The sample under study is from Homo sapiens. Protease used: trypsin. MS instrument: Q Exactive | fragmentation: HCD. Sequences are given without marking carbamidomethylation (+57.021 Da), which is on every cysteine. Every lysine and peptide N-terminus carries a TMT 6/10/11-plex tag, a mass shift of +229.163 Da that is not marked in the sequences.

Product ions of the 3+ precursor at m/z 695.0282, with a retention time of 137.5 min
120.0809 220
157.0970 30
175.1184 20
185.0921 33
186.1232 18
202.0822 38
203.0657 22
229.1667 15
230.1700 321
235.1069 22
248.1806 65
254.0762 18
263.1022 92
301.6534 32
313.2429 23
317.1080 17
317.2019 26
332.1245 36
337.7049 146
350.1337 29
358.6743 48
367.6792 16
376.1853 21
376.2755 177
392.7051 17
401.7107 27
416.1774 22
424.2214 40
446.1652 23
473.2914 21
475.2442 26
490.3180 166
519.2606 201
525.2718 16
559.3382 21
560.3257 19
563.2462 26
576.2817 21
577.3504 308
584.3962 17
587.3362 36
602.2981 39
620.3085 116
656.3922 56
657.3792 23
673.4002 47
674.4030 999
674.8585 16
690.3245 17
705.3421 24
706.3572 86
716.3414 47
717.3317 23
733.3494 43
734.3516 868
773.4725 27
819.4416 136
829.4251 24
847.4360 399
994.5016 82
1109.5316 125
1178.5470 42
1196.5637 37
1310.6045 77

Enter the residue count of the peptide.
Length: 15 residues.

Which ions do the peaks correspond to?
376.28,y1
490.32,y2
577.35,y3
674.40,y4
337.70,y4 2+
773.47,y5
317.20,b1
519.26,b3
620.31,b4
734.35,b5
847.44,b6
994.50,b7
1109.53,b8
1196.56,b9
1310.60,b10
473.29,y2-NH3
559.34,y3-H2O
560.33,y3-NH3
656.39,y4-H2O
657.38,y4-NH3
602.30,b4-H2O
716.34,b5-H2O
717.33,b5-NH3
829.43,b6-H2O
1178.55,b9-H2O
706.36,a5
819.44,a6
157.10,int(PS-CO)
185.09,int(PS)
202.08,int(SN)
203.07,int(SD)
235.11,int(FD-CO)
263.10,int(FD)
317.11,int(DSN)
332.12,int(FDS-H2O)
350.13,int(FDS)
376.19,int(IFD)
416.18,int(DSNV)
120.08,immonium F
230.17,intact tag

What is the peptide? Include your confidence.
1. SSDTNIFDSNVPSNK - 99%

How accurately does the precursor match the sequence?
m/z calculated: 695.0284. Resulting error: -0.4 ppm.

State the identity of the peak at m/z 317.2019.
m/z 317.2019 represents b1, namely the first residue (S), charge 1+.

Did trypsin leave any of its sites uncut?
The peptide contains none.

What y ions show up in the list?
y1, y2, y3, y4 and y5.